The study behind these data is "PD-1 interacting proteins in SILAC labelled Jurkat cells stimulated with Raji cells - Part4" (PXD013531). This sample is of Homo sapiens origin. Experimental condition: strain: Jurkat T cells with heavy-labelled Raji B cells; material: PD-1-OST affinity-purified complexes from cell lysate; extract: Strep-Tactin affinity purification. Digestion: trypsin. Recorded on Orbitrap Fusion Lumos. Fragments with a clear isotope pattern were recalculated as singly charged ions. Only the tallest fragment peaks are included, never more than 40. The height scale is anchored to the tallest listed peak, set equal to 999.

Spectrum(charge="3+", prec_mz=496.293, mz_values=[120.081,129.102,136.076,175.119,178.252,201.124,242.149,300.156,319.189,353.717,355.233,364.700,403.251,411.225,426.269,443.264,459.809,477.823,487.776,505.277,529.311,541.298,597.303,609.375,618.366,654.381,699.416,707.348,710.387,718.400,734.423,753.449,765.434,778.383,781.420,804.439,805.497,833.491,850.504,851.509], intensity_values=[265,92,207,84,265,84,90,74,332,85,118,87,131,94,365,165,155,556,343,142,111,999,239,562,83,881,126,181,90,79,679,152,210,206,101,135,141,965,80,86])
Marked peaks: 242.149 -> y2 +GR[Label:13C(6)15N(4)] | 355.233 -> y3 +L | 426.269 -> y4 +A | 541.298 -> y5 +D | 654.381 -> y6 +L | 753.449 -> y7 +V | 850.504 -> y8 +P | 443.264 -> b3 +LYR[Label:13C(6)15N(4)] | 319.189 -> b5^2 +PP | 734.423 -> b6 +P | 833.491 -> b7 +V | 805.497 -> a7 | 300.156 -> int LDA | 136.076 -> immonium Y | 851.509 -> y8+i
Match: LYR[Label:13C(6)15N(4)]PPPVLDALGR[Label:13C(6)15N(4)]
Confidence: confident, 99%
Next best: none close
Modified residues: a heavy SILAC label on R3 and a heavy SILAC label on R13; Monoisotopic mass: 1485.8571 Da; Cleavages seen: 8 of 12; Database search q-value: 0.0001; Measured neutral mass: 1485.857 Da